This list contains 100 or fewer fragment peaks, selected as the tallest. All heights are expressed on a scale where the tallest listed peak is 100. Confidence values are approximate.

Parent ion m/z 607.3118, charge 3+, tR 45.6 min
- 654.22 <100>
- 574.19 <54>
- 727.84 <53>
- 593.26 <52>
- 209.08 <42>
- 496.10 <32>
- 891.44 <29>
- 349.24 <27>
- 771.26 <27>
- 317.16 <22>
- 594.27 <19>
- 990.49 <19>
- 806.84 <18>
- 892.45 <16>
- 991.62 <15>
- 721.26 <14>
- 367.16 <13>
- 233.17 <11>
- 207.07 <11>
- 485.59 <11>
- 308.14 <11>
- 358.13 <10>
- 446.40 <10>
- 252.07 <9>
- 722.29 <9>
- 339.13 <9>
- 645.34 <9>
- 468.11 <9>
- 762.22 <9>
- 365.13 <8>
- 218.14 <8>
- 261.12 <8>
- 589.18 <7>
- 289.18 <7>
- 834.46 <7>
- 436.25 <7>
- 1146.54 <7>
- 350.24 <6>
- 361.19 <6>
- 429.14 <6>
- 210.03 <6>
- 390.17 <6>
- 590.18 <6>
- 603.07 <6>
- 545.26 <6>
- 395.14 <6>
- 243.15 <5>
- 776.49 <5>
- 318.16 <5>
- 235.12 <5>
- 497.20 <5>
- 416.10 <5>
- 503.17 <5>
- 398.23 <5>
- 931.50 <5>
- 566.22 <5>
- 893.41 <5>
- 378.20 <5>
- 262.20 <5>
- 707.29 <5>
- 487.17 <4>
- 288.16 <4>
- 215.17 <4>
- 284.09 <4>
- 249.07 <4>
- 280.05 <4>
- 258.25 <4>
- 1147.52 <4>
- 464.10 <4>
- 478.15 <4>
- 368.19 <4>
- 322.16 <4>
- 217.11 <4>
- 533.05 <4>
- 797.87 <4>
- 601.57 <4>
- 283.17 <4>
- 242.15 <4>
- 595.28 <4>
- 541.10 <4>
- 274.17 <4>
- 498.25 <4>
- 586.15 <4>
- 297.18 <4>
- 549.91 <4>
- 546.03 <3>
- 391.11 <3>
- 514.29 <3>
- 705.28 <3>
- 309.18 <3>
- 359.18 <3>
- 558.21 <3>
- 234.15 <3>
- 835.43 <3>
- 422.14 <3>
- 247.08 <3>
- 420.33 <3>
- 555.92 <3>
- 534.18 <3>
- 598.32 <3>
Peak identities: {"y3": 395.14, "y4": 496.10, "y5": 593.26, "y6": 721.26, "y7": 834.46, "y8": 891.44, "y8^2": 446.40, "y9": 990.49, "y10^2": 545.26, "y11": 1146.54, "y11^2": 574.19, "y13^2": 727.84, "y14^2": 771.26, "y15^2": 806.84, "b2": 209.08, "b3": 280.05, "b4": 367.16, "y4-H2O": 478.15, "a3": 252.07, "a4": 339.13, "y12-NH3^2 or y12-H2O^2": 645.34, "b4 13C": 368.19, "y5 13C": 594.27, "y7 13C": 835.43, "y8 13C": 892.45, "y11 13C": 1147.52}
Candidates, best first:
#1 (-17.03)-QPASFC(+57.02)GVVGLKPTYGR	0.99
Modified residues: cyclisation to pyroglutamate on the N-terminus and carbamidomethylation on C6; Molecular formula: C82H126N22O23S; Precursor error: +2.7 ppm; Bonds covered: 12 of 16; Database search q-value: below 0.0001; From protein: Glutamyl-tRNA(Gln) amidotransferase subunit A (gatA, O06491); Location: 181-197; Species: Bacillus subtilis

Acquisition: The sample originates from Bacillus subtilis subsp. subtilis NCIB 3610 = ATCC 6051 = DSM 10. Conditions of this sample: strain: NCIB 3610; material: pellicle biofilm cells; time: 28 h. The digesting enzyme was trypsin. Fragmentation was done with HCD. The fragment scans are low resolution (about ±0.5 m/z).